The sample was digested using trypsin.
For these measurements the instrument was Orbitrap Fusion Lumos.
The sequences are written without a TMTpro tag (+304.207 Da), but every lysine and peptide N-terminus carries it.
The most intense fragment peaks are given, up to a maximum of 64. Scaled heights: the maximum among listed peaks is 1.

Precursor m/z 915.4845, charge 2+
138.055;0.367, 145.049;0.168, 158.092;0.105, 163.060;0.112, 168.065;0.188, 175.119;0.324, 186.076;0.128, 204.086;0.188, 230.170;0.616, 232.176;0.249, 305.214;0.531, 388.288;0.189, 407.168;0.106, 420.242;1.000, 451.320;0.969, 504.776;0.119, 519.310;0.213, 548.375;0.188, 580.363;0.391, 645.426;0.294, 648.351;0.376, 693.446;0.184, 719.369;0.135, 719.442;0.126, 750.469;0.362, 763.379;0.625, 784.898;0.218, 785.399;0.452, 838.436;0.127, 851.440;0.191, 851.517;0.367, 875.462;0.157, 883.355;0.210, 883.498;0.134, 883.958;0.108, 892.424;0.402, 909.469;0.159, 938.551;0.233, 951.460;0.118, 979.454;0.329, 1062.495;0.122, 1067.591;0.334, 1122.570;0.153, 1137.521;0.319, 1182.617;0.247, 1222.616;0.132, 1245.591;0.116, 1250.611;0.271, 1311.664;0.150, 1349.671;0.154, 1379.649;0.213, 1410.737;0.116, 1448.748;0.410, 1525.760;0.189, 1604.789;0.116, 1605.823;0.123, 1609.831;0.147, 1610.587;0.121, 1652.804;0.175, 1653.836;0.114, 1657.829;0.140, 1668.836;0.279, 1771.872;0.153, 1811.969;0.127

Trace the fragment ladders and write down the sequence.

The precursor ion (m/z 915.4845, charge 2+) has a neutral mass of 1828.954 Da.

For the y series, read from the C-terminus and start from water plus a proton (19.018):
y1 451.320: +432.302 = K(+304.21)
y2 580.363: +129.043 = E
y3 693.446: +113.083 = L/I
y4 750.469: +57.023 = G
y5 851.517: +101.048 = T
y6 938.551: +87.034 = S
y7 1067.591: +129.040 = E
y8 1182.617: +115.026 = D
y9 1311.664: +129.047 = E
y10 1410.737: +99.073 = V
From the end of the y ladder to the whole peptide (MH+): 419.22 = D with the terminal +304.21

For the b series, read from the N-terminus and start from a proton (1.007):
b1 420.242: +419.235 = D with the terminal +304.21
b2 519.310: +99.068 = V
b3 648.351: +129.041 = E
b4 763.379: +115.028 = D
b5 892.424: +129.045 = E
b6 979.454: +87.030 = S
b8 1137.521: +158.067 = tentatively A + S, or G + T, order unknown
b9 1250.611: +113.090 = L/I
b10 1379.649: +129.038 = E
Remaining mass between the last b ion and MH+ - H2O: 432.30 = K(+304.21)

Answer: the peptide is DVEDESTGLEK, with calculated mass 1828.955 Da. The steps do not tell L from I, so the letters chosen there are not shown by the ladders.

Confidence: 99%
Peak annotations: [(451.320, "y1"), (580.363, "y2"), (693.446, "y3"), (750.469, "y4"), (851.517, "y5"), (938.551, "y6"), (1067.591, "y7"), (1182.617, "y8"), (1311.664, "y9"), (1410.737, "y10"), (420.242, "b1"), (519.310, "b2"), (648.351, "b3"), (763.379, "b4"), (892.424, "b5"), (979.454, "b6"), (1137.521, "b8"), (1250.611, "b9"), (1379.649, "b10"), (1062.495, "b7-H2O"), (951.460, "a6"), (1222.616, "a9"), (305.214, "tag ion")]